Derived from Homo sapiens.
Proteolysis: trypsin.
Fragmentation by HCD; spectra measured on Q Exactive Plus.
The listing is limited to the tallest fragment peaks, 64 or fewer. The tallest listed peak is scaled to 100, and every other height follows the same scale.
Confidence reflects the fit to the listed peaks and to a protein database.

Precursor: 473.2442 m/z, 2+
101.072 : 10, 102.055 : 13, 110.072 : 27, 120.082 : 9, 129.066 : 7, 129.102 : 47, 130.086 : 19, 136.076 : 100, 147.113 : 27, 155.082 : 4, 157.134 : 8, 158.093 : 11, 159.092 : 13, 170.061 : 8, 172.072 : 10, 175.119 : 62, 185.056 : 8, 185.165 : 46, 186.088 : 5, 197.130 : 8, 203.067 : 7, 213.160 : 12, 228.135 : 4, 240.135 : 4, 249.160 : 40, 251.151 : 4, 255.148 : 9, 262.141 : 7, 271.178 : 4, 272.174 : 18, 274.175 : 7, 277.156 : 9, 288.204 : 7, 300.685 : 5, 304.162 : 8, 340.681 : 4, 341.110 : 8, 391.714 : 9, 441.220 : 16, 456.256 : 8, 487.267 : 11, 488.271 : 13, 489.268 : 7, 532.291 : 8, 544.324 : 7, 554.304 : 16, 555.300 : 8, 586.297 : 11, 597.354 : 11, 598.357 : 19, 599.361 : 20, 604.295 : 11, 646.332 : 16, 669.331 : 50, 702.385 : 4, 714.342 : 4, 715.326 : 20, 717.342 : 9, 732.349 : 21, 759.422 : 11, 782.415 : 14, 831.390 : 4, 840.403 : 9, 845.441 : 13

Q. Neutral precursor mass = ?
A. Subtract 1.00728 from the m/z and multiply the result by 2: 944.474 Da.

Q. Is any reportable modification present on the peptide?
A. No modification to report.

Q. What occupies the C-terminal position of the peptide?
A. Arginine [R].

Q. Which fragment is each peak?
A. y1 at 175.12; y2 at 304.16; y3 at 441.22; y4 at 554.30; y5 at 669.33; y6 at 782.42; y6^2+ at 391.71; b2 at 277.16; y1-NH3 at 158.09; a2 at 249.16; Imm-E at 102.06; Imm-H at 110.07; Imm-Y at 136.08

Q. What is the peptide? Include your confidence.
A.
1) YLDIHER (99%)

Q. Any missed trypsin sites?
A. The peptide contains none.

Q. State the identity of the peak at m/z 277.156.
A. What appears at m/z 277.156 is b2, namely the first 2 residues (YL), charge 1+.

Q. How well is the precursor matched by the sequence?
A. Calculation gives m/z 473.2431, hence an error of +2.4 ppm.

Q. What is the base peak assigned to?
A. Ion: Imm-Y. m/z: 136.076. Corresponds to the immonium ion of tyrosine.